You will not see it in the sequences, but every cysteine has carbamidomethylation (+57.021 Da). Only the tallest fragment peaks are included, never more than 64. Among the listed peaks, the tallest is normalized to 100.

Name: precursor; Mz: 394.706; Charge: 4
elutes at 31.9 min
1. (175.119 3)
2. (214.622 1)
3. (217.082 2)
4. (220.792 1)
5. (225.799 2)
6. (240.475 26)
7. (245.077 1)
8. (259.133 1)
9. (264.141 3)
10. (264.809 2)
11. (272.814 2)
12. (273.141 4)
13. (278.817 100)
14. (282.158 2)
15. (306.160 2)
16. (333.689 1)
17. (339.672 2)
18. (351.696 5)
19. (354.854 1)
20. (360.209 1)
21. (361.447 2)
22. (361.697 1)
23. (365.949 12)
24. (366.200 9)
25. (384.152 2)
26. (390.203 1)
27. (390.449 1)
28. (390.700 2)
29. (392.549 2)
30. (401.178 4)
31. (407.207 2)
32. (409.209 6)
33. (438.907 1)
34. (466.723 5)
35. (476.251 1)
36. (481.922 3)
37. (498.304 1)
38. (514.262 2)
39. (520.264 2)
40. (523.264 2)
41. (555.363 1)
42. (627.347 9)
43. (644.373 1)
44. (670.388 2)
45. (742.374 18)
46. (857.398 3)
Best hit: DERIIDDRRTMR
Probability correct: 99%
Elemental formula: C62H110N24O22S | Cleavages seen: 11 of 11 | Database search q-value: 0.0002 | Protein: Titin isoform X1 (LOC113495447, A0A7E5VNR1) | Protein positions: 1012-1023 | Species: Trichoplusia ni | Residues the ladder does not order: none
Interpreted peaks: 175.119 y1, 217.082 a2, 240.475 y5^3, 245.077 b2, 278.817 y6^3, 282.158 y4^2, 306.160 y2, 333.689 y10^4, 351.696 y5-NH3^2, 354.854 y8^3, 360.209 y5^2, 365.949 y11^4, 366.200 y11^4 M+1, 384.152 b3-NH3, 390.203 p-H2O^4, 390.449 p-NH3^4, 390.700 p-NH3^4 M+1, 392.549 y9^3, 401.178 b3, 407.207 y3, 409.209 y6-NH3^2, 466.723 y7-NH3^2, 498.304 internal RIID, 514.262 b4, 523.264 y8-NH3^2, 627.347 b5, 742.374 b6, 857.398 b7

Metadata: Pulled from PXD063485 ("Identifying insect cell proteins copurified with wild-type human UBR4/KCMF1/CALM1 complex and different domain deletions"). The sample originates from Trichoplusia ni. Experimental condition: strain: High Five cells; material: purified recombinant human UBR4/KCMF1/CALM1 complex with copurified insect proteins; extract: HisTrap affinity and size-exclusion purification. The digestion used Asp-N. Precursors were fragmented using HCD; instrument: Orbitrap Exploris 480.